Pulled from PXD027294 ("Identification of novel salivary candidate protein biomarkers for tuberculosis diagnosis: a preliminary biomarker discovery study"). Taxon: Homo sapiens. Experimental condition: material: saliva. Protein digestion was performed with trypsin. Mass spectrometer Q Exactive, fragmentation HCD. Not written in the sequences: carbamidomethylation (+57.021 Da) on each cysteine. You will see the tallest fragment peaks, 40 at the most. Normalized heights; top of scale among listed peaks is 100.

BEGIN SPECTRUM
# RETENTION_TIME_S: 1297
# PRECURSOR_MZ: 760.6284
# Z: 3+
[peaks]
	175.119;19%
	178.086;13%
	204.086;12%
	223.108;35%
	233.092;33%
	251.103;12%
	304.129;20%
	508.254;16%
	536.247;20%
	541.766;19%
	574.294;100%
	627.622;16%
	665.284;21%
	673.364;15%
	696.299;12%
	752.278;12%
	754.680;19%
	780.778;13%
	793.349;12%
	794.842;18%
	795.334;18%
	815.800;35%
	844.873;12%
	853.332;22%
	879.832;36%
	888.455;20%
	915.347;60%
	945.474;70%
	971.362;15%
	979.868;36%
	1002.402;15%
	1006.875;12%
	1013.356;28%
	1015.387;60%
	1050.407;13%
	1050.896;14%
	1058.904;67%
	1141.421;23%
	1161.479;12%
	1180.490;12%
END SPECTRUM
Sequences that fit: unidentified